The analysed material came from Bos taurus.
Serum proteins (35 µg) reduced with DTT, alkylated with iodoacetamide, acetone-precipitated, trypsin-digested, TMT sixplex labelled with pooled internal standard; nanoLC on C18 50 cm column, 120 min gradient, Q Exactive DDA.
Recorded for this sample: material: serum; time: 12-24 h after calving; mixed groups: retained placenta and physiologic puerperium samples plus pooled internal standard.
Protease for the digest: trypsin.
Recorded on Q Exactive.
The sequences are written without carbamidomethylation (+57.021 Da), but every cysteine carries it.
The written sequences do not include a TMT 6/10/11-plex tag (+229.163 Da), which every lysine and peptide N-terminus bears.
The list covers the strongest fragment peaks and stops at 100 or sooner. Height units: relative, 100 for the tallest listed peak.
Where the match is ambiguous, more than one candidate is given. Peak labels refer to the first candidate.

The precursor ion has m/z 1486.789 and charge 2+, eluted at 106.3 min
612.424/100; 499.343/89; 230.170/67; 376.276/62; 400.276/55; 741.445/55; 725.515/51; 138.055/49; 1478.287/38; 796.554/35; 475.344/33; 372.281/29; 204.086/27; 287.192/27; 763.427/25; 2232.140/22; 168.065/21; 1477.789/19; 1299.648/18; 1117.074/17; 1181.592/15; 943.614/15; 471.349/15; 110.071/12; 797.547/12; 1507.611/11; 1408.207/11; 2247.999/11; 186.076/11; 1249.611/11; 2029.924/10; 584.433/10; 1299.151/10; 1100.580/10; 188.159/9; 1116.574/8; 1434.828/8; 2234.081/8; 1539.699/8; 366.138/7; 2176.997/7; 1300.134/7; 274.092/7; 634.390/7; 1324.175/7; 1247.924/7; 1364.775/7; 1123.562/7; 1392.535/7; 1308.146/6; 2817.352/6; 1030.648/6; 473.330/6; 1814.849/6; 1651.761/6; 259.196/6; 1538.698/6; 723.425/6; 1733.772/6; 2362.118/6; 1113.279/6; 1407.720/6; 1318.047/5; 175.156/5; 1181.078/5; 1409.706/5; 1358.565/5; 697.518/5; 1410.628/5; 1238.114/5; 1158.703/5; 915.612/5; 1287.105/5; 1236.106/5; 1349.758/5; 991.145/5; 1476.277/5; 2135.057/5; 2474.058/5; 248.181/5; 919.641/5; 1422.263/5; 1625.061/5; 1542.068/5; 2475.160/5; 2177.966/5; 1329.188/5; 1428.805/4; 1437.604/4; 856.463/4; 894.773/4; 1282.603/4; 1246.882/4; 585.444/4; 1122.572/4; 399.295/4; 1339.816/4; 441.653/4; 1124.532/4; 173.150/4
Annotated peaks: {"376.276": "y1", "475.344": "y2", "741.445": "y4", "1122.572": "y7", "1282.603": "y8", "1538.698": "y10", "1814.849": "y12", "2029.924": "y14", "2176.997": "y15", "1124.532": "y16 2+", "1181.078": "y17 2+", "287.192": "b1", "400.276": "b2", "499.343": "b3", "612.424": "b4", "725.515": "b5", "796.554": "b6", "943.614": "b7", "1030.648": "b8", "1158.703": "b9", "1434.828": "b11", "2232.140": "b17", "1249.611": "b19 2+", "1299.151": "b20 2+", "723.425": "y4-H2O", "259.196": "a1", "372.281": "a2", "471.349": "a3", "584.433": "a4", "697.518": "a5", "1477.789": "precursor-H2O 2+", "1478.287": "precursor-NH3 2+", "110.071": "imm H", "230.170": "cleaved tag", "1299.648": "b20 2+ 13C", "1539.699": "y10 13C"}
First choice: GLVLIAFSQYLQQCPFDEHVK, carrying a sodium ion in place of a proton (+21.982 Da) at an undetermined site
Assignment confidence: 0.90
Protein's organism: Bos taurus